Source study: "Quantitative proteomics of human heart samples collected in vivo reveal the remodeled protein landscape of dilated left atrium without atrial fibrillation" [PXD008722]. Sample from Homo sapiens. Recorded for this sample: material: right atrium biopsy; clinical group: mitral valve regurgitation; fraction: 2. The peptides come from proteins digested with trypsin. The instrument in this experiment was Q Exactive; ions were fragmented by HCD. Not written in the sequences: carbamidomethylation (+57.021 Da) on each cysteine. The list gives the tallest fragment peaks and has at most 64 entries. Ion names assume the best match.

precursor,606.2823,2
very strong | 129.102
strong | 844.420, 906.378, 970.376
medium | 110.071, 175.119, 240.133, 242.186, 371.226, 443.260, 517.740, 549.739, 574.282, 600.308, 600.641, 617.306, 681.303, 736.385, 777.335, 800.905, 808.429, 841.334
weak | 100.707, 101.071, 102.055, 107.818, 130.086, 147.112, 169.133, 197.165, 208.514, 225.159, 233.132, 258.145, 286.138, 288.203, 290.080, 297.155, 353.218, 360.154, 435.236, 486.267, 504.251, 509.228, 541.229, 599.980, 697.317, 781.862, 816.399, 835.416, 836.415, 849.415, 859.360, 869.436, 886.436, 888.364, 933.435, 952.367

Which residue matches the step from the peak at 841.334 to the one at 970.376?
The match is glutamate (E): gap 129.042, residue mass 129.043.

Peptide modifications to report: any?
Yes, report oxidation on M7.

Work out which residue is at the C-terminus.
R, that is, arginine.

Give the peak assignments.
102.055,Imm-E
175.119,y1
225.159,b2-NH3
242.186,b2
288.203,y2
353.218,b3-H2O
371.226,b3
435.236,y3
486.267,y4-CH4SO
517.740,y8-CH4SO 2+
541.229,y8-NH3 2+
549.739,y8 2+
574.282,parent-CH4SO 2+
617.306,y5-CH4SO
681.303,y5
777.335,y6-CH4SO
841.334,y6
906.378,y7-CH4SO
952.367,y7-H2O
970.376,y7

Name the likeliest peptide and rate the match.
LKECMDM[Oxidation]LR (prob. 0.99)

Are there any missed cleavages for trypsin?
Missed cleavage count: 1; located after K2.

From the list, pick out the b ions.
b2 and b3.